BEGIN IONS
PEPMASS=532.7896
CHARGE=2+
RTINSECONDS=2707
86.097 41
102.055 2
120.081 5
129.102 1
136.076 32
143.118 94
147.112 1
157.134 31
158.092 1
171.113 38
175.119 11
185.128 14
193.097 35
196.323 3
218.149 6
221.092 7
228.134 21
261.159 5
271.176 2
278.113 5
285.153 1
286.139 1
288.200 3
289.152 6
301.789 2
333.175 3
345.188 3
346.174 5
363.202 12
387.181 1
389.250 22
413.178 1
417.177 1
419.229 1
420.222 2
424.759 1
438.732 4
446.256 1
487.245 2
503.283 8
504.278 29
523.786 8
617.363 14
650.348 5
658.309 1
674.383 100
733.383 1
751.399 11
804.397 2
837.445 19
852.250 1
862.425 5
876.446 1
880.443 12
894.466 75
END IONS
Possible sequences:
#1 GLGYGIDTIR - 99%
Chemical formula: C47H77N13O15; Monoisotopic mass: 1063.5662 Da; Bond coverage: 8 of 9; Protein match: 2-oxoisovalerate dehydrogenase subunit alpha (SMACR_00684, A0A8S8ZZA9)
Fragment annotation:
* 86.10 = imm(L/I)
* 136.08 = imm(Y)
* 143.12 = a2
* 158.09 = y1-NH3
* 171.11 = b2
* 175.12 = y1
* 193.10 = internal GY-CO
* 221.09 = internal GY
* 228.13 = b3
* 271.18 = y2-NH3
* 278.11 = internal GYG
* 286.14 = internal GID
* 288.20 = y2
* 389.25 = y3
* 419.23 = y7^2
* 438.73 = y8-H2O^2
* 504.28 = y4
* 523.79 = precursor-H2O^2
* 617.36 = y5
* 674.38 = y6
* 837.45 = y7
* 894.47 = y8
Likely co-fragmented peptide: ALETFGLDAK/2 at m/z 532.78, with y1 147.11, b2 185.13, y2 218.15, y3 333.18, y5 503.28, y6 650.35, y7 751.40, y8 880.44

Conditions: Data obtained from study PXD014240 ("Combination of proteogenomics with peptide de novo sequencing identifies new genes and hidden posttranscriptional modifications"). Taxonomy: Sordaria macrospora. The sample: strain: R19027 (wild type); genotype: wild type; genome: PRJNA391581; material: mycelium; time: 7 days; medium: BMM liquid medium; method: trypsin digestion, pH 8. The protease used was trypsin.